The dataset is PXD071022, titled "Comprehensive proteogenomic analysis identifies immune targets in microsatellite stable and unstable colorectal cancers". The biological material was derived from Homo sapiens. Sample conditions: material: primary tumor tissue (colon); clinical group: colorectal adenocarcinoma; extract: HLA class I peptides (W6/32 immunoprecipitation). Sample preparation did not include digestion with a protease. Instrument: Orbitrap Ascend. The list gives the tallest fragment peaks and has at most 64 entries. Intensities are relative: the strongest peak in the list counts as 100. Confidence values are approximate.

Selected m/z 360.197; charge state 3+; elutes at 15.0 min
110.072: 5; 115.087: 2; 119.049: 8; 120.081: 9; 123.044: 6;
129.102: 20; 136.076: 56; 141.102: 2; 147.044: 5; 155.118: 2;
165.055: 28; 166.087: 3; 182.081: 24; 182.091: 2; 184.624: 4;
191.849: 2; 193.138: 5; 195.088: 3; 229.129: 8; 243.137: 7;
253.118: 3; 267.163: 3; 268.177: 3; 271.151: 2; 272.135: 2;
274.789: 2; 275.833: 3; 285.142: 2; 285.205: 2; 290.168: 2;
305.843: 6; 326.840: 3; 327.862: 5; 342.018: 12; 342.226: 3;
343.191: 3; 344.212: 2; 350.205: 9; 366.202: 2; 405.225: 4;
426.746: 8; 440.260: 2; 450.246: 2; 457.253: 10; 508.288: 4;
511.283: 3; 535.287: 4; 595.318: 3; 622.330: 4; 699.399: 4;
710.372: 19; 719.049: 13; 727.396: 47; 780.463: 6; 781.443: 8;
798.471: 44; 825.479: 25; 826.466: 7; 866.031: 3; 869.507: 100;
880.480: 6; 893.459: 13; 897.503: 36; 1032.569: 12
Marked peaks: 136.08: Imm-Y, 182.08: y1+, 229.13: b4++, 253.12: y2+, 342.23: b3+, 405.23: b7-NH3++, 457.25: b4+, 508.29: y4+, 511.28: y8++, 622.33: y5+, 699.40: a6+, 710.37: b6-NH3+, 727.40: b6+, 798.47: a7+, 826.47: b7+, 869.51: a8+, 880.48: b8-NH3+, 893.46: y7+, 897.50: b8+
Proposed sequence: GKRDNRVAY 99%
Mods: none
Molecular formula: C45H75N17O14
Monoisotopic mass: 1077.5679 Da
Neutral mass: 1077.569 Da